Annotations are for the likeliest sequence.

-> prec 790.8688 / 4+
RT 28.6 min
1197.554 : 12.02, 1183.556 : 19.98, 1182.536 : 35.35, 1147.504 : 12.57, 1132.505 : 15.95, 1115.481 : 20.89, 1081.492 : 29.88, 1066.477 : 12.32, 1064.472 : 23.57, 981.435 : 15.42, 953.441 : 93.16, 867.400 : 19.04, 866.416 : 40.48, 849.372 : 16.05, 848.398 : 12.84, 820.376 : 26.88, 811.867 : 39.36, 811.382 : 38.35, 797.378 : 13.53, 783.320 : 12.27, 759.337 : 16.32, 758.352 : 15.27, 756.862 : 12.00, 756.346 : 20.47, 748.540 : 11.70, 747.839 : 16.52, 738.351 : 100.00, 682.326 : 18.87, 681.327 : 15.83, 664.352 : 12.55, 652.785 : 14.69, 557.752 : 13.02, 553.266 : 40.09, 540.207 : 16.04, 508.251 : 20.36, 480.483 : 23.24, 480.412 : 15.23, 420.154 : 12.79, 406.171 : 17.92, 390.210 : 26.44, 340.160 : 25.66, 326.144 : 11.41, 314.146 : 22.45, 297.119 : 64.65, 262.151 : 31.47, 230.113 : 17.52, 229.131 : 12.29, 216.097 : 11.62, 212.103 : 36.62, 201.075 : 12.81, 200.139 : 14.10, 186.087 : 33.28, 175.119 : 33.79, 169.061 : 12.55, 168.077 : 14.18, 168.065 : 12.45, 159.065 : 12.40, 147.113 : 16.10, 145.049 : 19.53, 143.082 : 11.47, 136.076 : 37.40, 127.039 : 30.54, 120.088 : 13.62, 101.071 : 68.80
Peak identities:
175.119 → y1
262.151 → y2
390.210 → y3
553.266 → y4
681.327 → y5
738.351 → y6
866.416 → y7
953.441 → y8
1081.492 → y9
1182.536 → y10
186.087 → b2
314.146 → b3
1132.505 → b10
756.346 → b14++
820.376 → b15++
848.398 → y7-H2O
849.372 → y7-NH3
1064.472 → y9-NH3
168.077 → b2-H2O
169.061 → b2-NH3
297.119 → b3-NH3
540.207 → b6-NH3
1115.481 → b10-NH3
557.752 → b10-H2O++
747.839 → b14-NH3++
811.382 → b15-H2O++
811.867 → b15-NH3++
981.435 → b18-NH3++
101.071 → a1
212.103 → internal-PN
216.097 → internal-QS
230.113 → internal-QT
340.160 → internal-QPN
406.171 → internal-GGYQ
508.251 → internal-PPGQQ
136.076 → immonium Y
Match: QGQEGGYQQRPPGQQPNQTQSQGQYQSR (0.99)
Mass error: -0.2 ppm | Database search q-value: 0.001 | Source protein: Protein argonaute-2 (AGO2, Q9VUQ5) | Protein positions: 357-384 | Organism: Drosophila melanogaster | Order not fixed by the main ion series: Q1-G2, E4-R10, P11-Q14, P16-Q18

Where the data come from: Sample species: Drosophila melanogaster. The digest was prepared with trypsin. The measurements used Q Exactive as the mass spectrometer and HCD for fragmentation.